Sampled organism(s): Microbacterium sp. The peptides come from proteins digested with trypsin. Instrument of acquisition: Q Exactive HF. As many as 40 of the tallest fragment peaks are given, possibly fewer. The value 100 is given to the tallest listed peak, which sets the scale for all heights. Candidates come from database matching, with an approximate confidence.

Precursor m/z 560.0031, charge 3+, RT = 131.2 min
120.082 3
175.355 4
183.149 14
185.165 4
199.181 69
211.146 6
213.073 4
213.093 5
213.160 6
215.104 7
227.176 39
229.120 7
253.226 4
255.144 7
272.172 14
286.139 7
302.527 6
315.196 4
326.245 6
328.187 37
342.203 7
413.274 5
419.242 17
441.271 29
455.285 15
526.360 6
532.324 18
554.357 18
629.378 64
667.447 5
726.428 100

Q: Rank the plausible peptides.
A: LILDVLLGDPPLFPR 99%

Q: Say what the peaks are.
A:
| m/z | ion |
|---|---|
| 120.082 | Imm-F |
| 183.149 | int PL-CO |
| 185.165 | int VL-CO |
| 199.181 | a2+ |
| 211.146 | int PL |
| 213.160 | int VL |
| 215.104 | int DV |
| 227.176 | b2+ |
| 229.120 | int LD |
| 255.144 | y2-NH3+ |
| 272.172 | y2+ |
| 286.139 | int LGD |
| 315.196 | y5++ |
| 326.245 | int VLL |
| 328.187 | int LDV |
| 342.203 | int ILD |
| 419.242 | y3+ |
| 441.271 | int ILDV |
| 455.285 | b4+ |
| 526.360 | a5+ |
| 532.324 | y4+ |
| 554.357 | b5+ |
| 629.378 | y5+ |
| 667.447 | b6+ |
| 726.428 | y6+ |

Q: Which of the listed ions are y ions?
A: y2, y3, y4, y5 and y6.

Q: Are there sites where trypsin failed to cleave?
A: It has none.

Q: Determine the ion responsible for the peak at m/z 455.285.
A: m/z 455.285 is due to b4+, that is, the first 4 residues (LILD), charge 1+.